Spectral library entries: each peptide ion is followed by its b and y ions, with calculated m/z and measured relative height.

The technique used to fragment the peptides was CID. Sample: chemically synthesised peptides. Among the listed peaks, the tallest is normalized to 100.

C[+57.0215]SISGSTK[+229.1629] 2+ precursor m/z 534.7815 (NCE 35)
248.07|12 "b2";
354.71|2 "y5(2+)";
361.15|33 "b3";
376.28|31 "y1";
411.25|7 "y6(2+)";
448.19|22 "b4";
454.77|3 "y7(2+)";
477.32|39 "y2";
505.21|17 "b5";
564.36|27 "y3";
592.24|5 "b6";
621.38|60 "y4";
693.29|6 "b7";
708.41|100 "y5";
821.49|19 "y6"

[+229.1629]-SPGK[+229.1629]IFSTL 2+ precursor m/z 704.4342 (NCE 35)
233.15|2 "y2";
317.20|43 "b1";
414.77|26 "b4(2+)";
471.28|44 "b3";
497.81|1 "y7(2+)";
544.85|81 "b6(2+)";
546.34|36 "y8(2+)";
580.33|2 "y5";
588.36|63 "b7(2+)";
638.89|98 "b8(2+)";
828.53|4 "b4";
937.59|3 "y6";
941.62|4 "b5";
994.61|5 "y7";
1088.69|3 "b6";
1091.67|100 "y8"

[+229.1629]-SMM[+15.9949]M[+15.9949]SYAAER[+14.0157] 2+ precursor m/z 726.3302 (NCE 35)
317.20|25 "b1";
318.18|7 "y2";
389.21|7 "y3";
429.19|2 "y7(2+)";
448.24|28 "b2";
460.25|13 "y4";
568.23|9 "y9(2+)";
595.28|20 "b3";
623.31|25 "y5";
710.35|70 "y6";
742.31|8 "b4";
829.35|12 "b5";
857.38|12 "y7";
992.41|19 "b6";
1004.42|15 "y8";
1063.45|23 "b7";
1134.48|29 "b8";
1135.46|55 "y9";
1263.53|100 "b9"

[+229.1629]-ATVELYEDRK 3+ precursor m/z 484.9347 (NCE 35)
147.11|1 "y1";
152.11|2 "y2(2+)";
209.62|2 "y3(2+)";
274.15|2 "y4(2+)";
301.21|2 "b1";
303.21|41 "y2";
355.68|35 "y5(2+)";
402.26|10 "b2";
412.22|53 "y6(2+)";
418.24|20 "y3";
476.74|8 "y7(2+)";
501.32|28 "b3";
526.27|1 "y8(2+)";
547.28|54 "y4";
630.37|100 "b4";
653.85|14 "b9(2+)";
710.35|55 "y5";
743.45|70 "b5";
823.43|12 "y6";
906.51|4 "b6";
952.47|2 "y7";
1035.56|1 "b7";
1150.58|2 "b8"

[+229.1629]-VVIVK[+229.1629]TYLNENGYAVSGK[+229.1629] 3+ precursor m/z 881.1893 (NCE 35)
329.24|18 "b1";
345.72|4 "y5(2+)";
376.28|21 "y1";
428.31|18 "b2";
433.30|21 "y2";
499.36|21 "b5(2+)";
512.78|11 "y8(2+)";
520.33|61 "y3";
541.39|18 "b3";
549.89|18 "b6(2+)";
577.31|7 "y9(2+)";
619.40|50 "y4";
631.42|36 "b7(2+)";
634.33|7 "y10(2+)";
640.46|11 "b4";
687.96|50 "b8(2+)";
690.43|54 "y5";
744.98|32 "b9(2+)";
772.40|11 "y12(2+)";
809.50|54 "b10(2+)";
822.93|18 "y13(2+)";
853.50|100 "y6";
866.52|100 "b11(2+)";
895.03|25 "b12(2+)";
910.52|39 "y7";
976.57|86 "b13(2+)";
997.72|11 "b5";
1001.55|21 "y14(2+)";
1012.09|57 "b14(2+)";
1024.56|32 "y8";
1051.09|14 "y15(2+)";
1061.62|71 "b15(2+)";
1098.77|11 "b6";
1105.14|21 "b16(2+)";
1107.63|14 "y16(2+)";
1133.65|11 "b17(2+)";
1153.61|18 "y9";
1157.16|39 "y17(2+)";
1261.83|4 "b7";
1267.65|25 "y10";
1374.91|7 "b8";
1380.73|14 "y11";
1488.96|4 "b9";
1543.80|4 "y12";
1618.00|4 "b10";
1644.84|7 "y13"